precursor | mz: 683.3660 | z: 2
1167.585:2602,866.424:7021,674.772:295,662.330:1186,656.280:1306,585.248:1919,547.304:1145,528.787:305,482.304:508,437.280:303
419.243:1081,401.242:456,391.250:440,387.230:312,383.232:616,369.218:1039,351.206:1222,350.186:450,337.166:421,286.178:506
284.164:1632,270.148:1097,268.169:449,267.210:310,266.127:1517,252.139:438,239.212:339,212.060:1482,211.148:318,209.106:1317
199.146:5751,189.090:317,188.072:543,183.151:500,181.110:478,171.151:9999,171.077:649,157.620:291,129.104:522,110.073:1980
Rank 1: VVSTLPIAHQDW - 99%
PTMs: none
Theoretical neutral mass: 1364.7089 Da
Error: +6.3 ppm
Matched intensity: 81%
Bond coverage: 6 of 11
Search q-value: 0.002
Protein: Immunoglobulin heavy constant mu (IGHM, G1THZ6)
Measured neutral mass: 1364.717 Da
Cleavage: one end was not made by the enzyme
Fragment annotation: 171.151 = a2, 866.424 = y7, 199.146 = b2, 1167.585 = y10, 110.073 = immonium H, 585.248 = y4, 266.127 = int(HQ), 209.106 = int(AH), 656.280 = y5, 662.330 = int(PIAHQD), 547.304 = int(PIAHQ), 419.243 = int(PIAH), 369.218 = b4-H2O, 171.077 = int(ST-H2O), 482.304 = b5-H2O, 286.178 = b3, 183.151 = int(LP-CO), 181.110 = int(AH-CO), 401.242 = int(VSTL), 268.169 = b3-H2O, 337.166 = int(AHQ), 211.148 = int(LP), 189.090 = int(ST), 387.230 = b4

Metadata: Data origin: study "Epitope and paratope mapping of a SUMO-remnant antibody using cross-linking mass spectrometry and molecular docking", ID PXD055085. The sample comes from Oryctolagus sp. 'Rabbit_OD'. The sample: material: purified SUMO-remnant antibody; treatment: cross-linked with NQTGG peptide (DSS). Digestion enzyme: chymotrypsin.